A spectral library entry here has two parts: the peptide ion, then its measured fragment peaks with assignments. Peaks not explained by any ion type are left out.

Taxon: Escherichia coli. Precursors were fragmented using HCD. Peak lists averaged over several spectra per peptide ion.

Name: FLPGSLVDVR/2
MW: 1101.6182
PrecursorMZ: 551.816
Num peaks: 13
120.0811 999 Imm-F
158.0930 100 y1-NH3
175.1193 518 y1
233.1653 353 a2
242.1139 123 int. PGS
268.1664 82 int. LPG
274.1873 931 y2
421.7401 168 y8++
569.2942 106 int. PGSLVD
601.3682 77 y5
688.3954 187 y6
745.4208 478 y7
842.4745 564 y8
Chance of being right: 99%

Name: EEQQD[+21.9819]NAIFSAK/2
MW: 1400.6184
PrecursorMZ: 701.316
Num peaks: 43
120.0810 641 Imm-F
129.1025 901 y1-H2O
130.0866 796 y1-NH3
147.1129 999 y1
159.0775 101 int. SA
200.1396 144 y2-H2O
201.1236 104 y2-NH3
218.1503 475 y2
231.0977 288 a2
240.0976 142 int. EQ-H2O
241.0820 296 b2-H2O
258.1083 109 int. EQ
259.0928 140 b2
305.1820 514 y3
369.1415 151 b3-H2O
452.2519 290 y4
563.2698 188 y10-H2O++
563.7625 317 y10-NH3++
572.2729 339 y10++
627.7926 151 y11-H2O++
628.2845 102 y11-NH3++
636.7941 167 y11++
652.2190 183 b5
692.3113 856 p-H2O++
750.4134 115 y7
819.2942 163 b7-H2O
837.2942 352 b7
887.4171 435 y8
922.3916 260 a8
932.3741 203 b8-H2O
950.3834 421 b8
997.4670 137 y9-H2O
998.4564 195 y9-NH3
1015.4818 412 y9
1069.4587 242 a9
1097.4536 218 b9
1126.5171 167 y10-NH3
1143.5427 209 y10
1156.4856 202 a10
1166.4733 207 b10-H2O
1184.4875 245 b10
1227.5238 352 a11
1255.5220 245 b11
Chance of being right: 99%

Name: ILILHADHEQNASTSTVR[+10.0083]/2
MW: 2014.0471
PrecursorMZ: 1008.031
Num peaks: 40
110.0714 656 Imm-H
181.1083 58 int. HA-CO
185.1271 254 y1
199.1804 445 a2
201.1232 60 int. TV
209.1031 143 int. HA
223.1551 78 int. LH-CO
227.1752 999 b2
251.1500 185 int. LH
253.0928 44 int. DH
322.1870 97 int. LHA
340.2591 333 b3
364.2338 123 int. ILH
435.2709 39 int. ILHA
437.2139 75 int. LHAD
472.2750 56 y4
477.3178 68 int. LILH
562.4071 94 a5
573.3220 46 y5
590.4017 84 b5
660.3545 91 y6
661.4394 49 b6
731.3916 97 y7
772.8561 43 y14-H2O++
773.3531 49 y14-NH3++
776.4651 63 b7
781.8620 206 y14++
838.4034 94 y15++
845.4340 120 y8
894.9431 39 y16++
895.4491 47 y16++ 13C
956.4697 45 y9-NH3
973.4930 243 y9
1102.5363 195 y10
1221.5750 48 y11-H2O
1239.5938 448 y11
1354.6201 223 y12
1425.6580 277 y13
1562.7175 145 y14
1675.7875 40 y15
Chance of being right: 99%

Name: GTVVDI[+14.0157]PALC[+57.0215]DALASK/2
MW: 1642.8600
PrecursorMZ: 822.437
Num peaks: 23
129.1024 109 y1-H2O
130.0864 40 y1-NH3
147.1127 133 y1
240.1342 657 b3-H2O
258.1449 196 b3
282.1809 55 int. PAL
300.1556 50 int. DAL
305.1810 40 y3
314.1708 168 int. VVD
329.2185 56 a4
357.2128 92 b4
454.2293 126 b5-H2O
472.2403 165 b5
489.3033 75 y5
557.2386 62 int. PALC[+57.0215]D
581.3295 106 b6-H2O
599.3404 38 b6
628.2755 81 int. PALC[+57.0215]DA
764.3608 87 y7
948.4818 58 y9
1045.5345 999 y10
1172.6318 112 y11
1287.6573 116 y12
Chance of being right: 99%

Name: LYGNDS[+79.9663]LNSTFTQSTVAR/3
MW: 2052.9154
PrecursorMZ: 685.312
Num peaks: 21
246.1559 345 y2
249.1595 682 a2
277.1543 358 b2
287.0984 97 int. GND
334.1757 72 b3
335.1345 95 int. YGN
345.2236 148 y3
446.2718 174 y4
448.2193 92 b4
450.1619 184 int. YGND
533.3041 503 y5
563.2462 193 b5
661.3626 276 y6
762.4095 564 y7
909.4775 507 y8
1010.5250 445 y9
1097.5575 739 y10
1211.6021 940 y11
1212.6042 999 y11 13C
1324.6827 311 y12
1325.6868 340 y12 13C
Chance of being right: 90%
Not ruled out: LYGNDSLNS[+79.9663]TFTQSTVAR (prob. 10%)